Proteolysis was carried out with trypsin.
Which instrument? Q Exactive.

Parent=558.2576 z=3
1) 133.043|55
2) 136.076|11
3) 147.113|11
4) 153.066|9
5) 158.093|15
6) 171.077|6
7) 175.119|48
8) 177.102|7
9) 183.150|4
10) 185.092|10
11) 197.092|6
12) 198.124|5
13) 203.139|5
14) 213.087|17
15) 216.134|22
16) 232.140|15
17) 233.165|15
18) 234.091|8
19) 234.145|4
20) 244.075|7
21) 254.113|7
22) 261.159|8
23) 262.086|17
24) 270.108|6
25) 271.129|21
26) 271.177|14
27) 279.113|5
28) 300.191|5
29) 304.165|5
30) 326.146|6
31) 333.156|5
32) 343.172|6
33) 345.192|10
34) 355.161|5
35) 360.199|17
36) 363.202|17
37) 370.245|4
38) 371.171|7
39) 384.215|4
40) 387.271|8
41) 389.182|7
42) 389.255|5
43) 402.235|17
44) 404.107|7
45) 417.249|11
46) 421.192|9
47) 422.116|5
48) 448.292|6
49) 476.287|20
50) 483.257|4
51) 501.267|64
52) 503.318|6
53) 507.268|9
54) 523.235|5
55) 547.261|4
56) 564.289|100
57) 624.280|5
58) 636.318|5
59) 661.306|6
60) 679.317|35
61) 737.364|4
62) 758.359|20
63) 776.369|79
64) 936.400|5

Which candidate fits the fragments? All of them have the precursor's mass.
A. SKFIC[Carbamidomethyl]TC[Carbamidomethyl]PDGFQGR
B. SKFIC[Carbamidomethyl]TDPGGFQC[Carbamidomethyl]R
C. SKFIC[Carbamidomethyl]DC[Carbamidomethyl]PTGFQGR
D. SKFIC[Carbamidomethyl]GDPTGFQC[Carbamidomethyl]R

The answer is SKFIC[Carbamidomethyl]TC[Carbamidomethyl]PDGFQGR, option A. Totals of matched b and y ions: 13 for A, 7 for B, 9 for C and 5 for D.

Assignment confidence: 0.99
Labelled peaks:
* 133.043 = imm C(cam)
* 158.093 = y1-NH3
* 175.119 = y1
* 185.092 = internal PD-CO
* 198.124 = b2-H2O
* 213.087 = internal PD
* 216.134 = b2
* 232.140 = y2
* 233.165 = internal FI-CO
* 234.091 = internal C[Carbamidomethyl]T-CO
* 244.075 = internal C[Carbamidomethyl]T-H2O
* 261.159 = internal FI
* 262.086 = internal C[Carbamidomethyl]T
* 270.108 = internal PDG
* 333.156 = internal GFQ
* 343.172 = y3-NH3
* 345.192 = b3-H2O
* 360.199 = y3
* 363.202 = b3
* 389.255 = internal KFI
* 404.107 = internal C[Carbamidomethyl]TC[Carbamidomethyl]-H2O
* 421.192 = internal FIC[Carbamidomethyl]
* 422.116 = internal C[Carbamidomethyl]TC[Carbamidomethyl]
* 448.292 = a4
* 476.287 = b4
* 507.268 = y4
* 547.261 = y5-NH3
* 564.289 = y5
* 636.318 = b5
* 661.306 = y6-H2O
* 679.317 = y6
* 737.364 = b6
* 758.359 = y7-H2O
* 776.369 = y7
* 936.400 = y8